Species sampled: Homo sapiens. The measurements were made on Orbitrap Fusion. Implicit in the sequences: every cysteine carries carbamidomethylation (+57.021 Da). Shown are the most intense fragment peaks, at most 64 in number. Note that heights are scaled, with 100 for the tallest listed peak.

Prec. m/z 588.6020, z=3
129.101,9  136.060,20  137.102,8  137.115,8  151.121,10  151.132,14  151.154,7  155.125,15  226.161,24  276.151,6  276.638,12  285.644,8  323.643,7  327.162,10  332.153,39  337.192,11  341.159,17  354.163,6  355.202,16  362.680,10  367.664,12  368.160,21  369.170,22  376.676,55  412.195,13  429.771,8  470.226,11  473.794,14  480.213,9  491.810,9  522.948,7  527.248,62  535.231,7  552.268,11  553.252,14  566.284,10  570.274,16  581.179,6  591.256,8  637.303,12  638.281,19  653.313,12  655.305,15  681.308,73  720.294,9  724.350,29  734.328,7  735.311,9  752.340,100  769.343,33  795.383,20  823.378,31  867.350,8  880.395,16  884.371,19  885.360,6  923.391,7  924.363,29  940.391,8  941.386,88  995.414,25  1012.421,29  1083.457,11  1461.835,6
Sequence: DSR[Label:13C(6)15N(4)]PSQAAGDNQGDEAK[Label:13C(6)15N(2)] 99%
Elemental formula: C55[13C]12H108N18[15N]6O31; Calculated mass: 1762.7837 Da; Precursor error: +0.3 ppm; Bond coverage: 13 of 16; Protein match: Thyroid hormone receptor-associated protein 3 (THRAP3, Q9Y2W1); Protein positions: 186-202; Precursor neutral mass: 1762.784 Da
Annotated peaks: y1-H2O 137.115; y1 155.125; y2 226.161; b6-H2O 2+ 332.153; y3-H2O 337.192; b6 2+ 341.159; y3 355.202; b7-NH3 2+ 368.160; b3 369.170; b7 2+ 376.676; b8 2+ 412.195; y4 470.226; y5 527.248; b5 553.252; y6-NH3 638.281; a6 653.313; y6 655.305; b6 681.308; a7 724.350; b7-H2O 734.328; b7-NH3 735.311; b7 752.340; y7 769.343; a8 795.383; b8 823.378; y8-NH3 867.350; b9 880.395; y8 884.371; y8 isotope 885.360; y9-H2O 923.391; y9-NH3 924.363; y9 941.386; b10 995.414; y10 1012.421; y11 1083.457